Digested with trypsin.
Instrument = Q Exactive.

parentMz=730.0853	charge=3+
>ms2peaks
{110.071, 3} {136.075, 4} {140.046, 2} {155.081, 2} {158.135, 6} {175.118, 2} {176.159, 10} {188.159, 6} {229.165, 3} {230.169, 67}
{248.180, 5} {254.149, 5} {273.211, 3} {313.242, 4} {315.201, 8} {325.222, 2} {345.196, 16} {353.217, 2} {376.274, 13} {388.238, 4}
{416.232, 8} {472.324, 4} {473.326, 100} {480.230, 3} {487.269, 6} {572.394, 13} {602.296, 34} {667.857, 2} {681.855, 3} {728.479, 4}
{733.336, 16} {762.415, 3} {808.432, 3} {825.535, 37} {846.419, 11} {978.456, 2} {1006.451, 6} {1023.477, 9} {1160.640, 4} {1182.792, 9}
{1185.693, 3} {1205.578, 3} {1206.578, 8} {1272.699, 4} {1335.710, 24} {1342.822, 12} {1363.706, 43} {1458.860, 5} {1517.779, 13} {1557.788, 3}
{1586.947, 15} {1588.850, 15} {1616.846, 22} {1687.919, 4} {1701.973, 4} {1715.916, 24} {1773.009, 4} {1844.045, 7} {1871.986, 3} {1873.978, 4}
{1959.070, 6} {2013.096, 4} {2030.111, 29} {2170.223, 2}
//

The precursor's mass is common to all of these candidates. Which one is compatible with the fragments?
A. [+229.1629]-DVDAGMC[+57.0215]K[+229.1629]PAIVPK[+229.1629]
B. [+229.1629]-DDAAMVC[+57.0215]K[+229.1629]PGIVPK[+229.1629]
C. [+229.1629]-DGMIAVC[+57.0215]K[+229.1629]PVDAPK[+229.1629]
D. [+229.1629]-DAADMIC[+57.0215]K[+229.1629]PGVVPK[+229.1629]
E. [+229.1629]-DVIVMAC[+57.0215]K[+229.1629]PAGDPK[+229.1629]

Selected: D, [+229.1629]-DAADMIC[+57.0215]K[+229.1629]PGVVPK[+229.1629]. A count of matched b and y ions gives 7 for A, 10 for B, 5 for C, 22 for D and 5 for E.

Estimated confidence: 99%
What each peak is: internal PG 155.081, whole tag 230.169, internal PGV 254.149, b1 345.196, internal PGVV 353.217, y1 376.274, a2 388.238, b2 416.232, y2 473.326, b3 487.269, y3 572.394, b4 602.296, y5 728.479, b5 733.336, internal MIC[+57.0215]K[+229.1629] 762.415, y6 825.535, b6 846.419, a7 978.456, b7 1006.451, y7 1182.792, a8 1335.710, y8 1342.822, b8 1363.706, b10 1517.779, y10 1586.947, a11 1588.850, b11 1616.846, a12 1687.919, y11 1701.973, b12 1715.916, y12 1773.009, y13 1844.045